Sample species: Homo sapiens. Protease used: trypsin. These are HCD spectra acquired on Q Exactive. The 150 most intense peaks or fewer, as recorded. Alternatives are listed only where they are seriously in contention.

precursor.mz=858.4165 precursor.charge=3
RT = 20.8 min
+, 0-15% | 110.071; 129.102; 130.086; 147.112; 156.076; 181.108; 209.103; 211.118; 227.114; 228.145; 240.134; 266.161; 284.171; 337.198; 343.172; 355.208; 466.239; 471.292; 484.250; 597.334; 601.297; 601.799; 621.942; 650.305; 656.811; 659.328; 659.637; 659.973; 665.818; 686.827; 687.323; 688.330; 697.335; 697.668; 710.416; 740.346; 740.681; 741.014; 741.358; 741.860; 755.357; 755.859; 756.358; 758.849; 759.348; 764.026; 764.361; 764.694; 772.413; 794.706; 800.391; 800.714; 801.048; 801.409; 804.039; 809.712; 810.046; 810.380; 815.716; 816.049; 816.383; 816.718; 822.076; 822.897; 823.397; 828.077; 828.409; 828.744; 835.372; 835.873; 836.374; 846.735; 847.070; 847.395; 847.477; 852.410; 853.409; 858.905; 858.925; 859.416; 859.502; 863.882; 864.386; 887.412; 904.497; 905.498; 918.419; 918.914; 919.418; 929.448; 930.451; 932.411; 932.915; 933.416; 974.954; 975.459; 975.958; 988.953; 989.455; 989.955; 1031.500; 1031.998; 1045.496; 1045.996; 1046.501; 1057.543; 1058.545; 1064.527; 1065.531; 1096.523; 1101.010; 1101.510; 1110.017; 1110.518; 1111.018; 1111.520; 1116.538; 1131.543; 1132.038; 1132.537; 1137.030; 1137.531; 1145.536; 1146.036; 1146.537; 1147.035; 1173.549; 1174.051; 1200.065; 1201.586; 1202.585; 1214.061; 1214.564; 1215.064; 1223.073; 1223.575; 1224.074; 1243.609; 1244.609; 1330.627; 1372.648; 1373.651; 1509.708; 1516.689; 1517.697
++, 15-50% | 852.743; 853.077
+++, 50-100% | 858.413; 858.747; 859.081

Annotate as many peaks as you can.
147.112 (y1 +K); 284.171 (y2 +H); 355.208 (y3 +A); 484.250 (y4 +E); 597.334 (y5 +I); 710.416 (y6 +L); 847.477 (y7 +H); 904.497 (y8 +G); 1064.527 (y9 +C(+57.02)); 1201.586 (y10 +H); 601.297 (y10++); 1330.627 (y11 +E); 665.818 (y11++); 1516.689 (y13 +GE); 758.849 (y13++); 822.897 (y14++ +K); 887.412 (y15++ +E); 1173.549 (y20++); 228.145 (b2 +AR); 343.172 (b3 +D); 687.323 (b6 +AC(+57.02)I); 929.448 (b8 +IE); 1057.543 (b9 +K); 1243.609 (b11 +GE); 1372.648 (b12 +E); 686.827 (b12++); 1509.708 (b13 +H); 755.357 (b13++); 835.372 (b14++ +C(+57.02)); 863.882 (b15++ +G); 932.411 (b16++ +H); 988.953 (b17++ +L); 1045.496 (b18++ +I); 1110.017 (b19++ +E); 1145.536 (b20++ +A); 1214.061 (b21++ +H); 129.102 (y1-H2O); 130.086 (y1-NH3); 266.161 (y2-H2O); 337.198 (y3-H2O); 466.239 (y4-H2O); 656.811 (y11-H2O++); 211.118 (b2-NH3); 1101.010 (b19-H2O++); 1101.510 (b19-NH3++); 1137.030 (b20-NH3++); 659.328 (a6); 852.410 (precursor-H2O+++); 858.413 (precursor+++); 181.108 (internal-AH-CO); 209.103 (internal-AH); 110.071 (Imm-H); 601.799 (y10++ 13C); 688.330 (b6 13C); 755.859 (b13++ 13C); 756.358 (b13++ 13C2); 759.348 (y13++ 13C); 823.397 (y14++ 13C); 835.873 (b14++ 13C); 836.374 (b14++ 13C2); 852.743 (precursor-H2O+++ 13C); 853.077 (precursor-H2O+++ 13C2); 853.409 (precursor-H2O+++ 13C3); 858.747 (precursor+++ 13C); 859.081 (precursor+++ 13C2); 859.416 (precursor+++ 13C3); 864.386 (b15++ 13C); 905.498 (y8 13C); 930.451 (b8 13C); 932.915 (b16++ 13C); 933.416 (b16++ 13C2); 989.455 (b17++ 13C); 989.955 (b17++ 13C2); 1045.996 (b18++ 13C); 1046.501 (b18++ 13C2); 1058.545 (b9 13C); 1065.531 (y9 13C); 1110.518 (b19++ 13C); 1111.018 (b19++ 13C2); 1111.520 (b19++ 13C3); 1137.531 (b20-NH3++ 13C); 1146.036 (b20++ 13C); 1146.537 (b20++ 13C2); 1147.035 (b20++ 13C3); 1174.051 (y20++ 13C); 1202.585 (y10 13C); 1214.564 (b21++ 13C); 1215.064 (b21++ 13C2); 1244.609 (b11 13C); 1373.651 (b12 13C); 1517.697 (y13 13C)

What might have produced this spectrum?
ARDAC(+57.02)IIEKGEEHC(+57.02)GHLIEAHK
Est. probability: 99%

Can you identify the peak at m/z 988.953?
That peak, m/z 988.953, is b17++: the first 17 residues (ARDACIIEKGEEHCGHL), charge 2+.

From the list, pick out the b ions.
b2, b3, b6, b8, b9, b11, b12, b13, b14, b15, b16, b17, b18, b19, b20 and b21.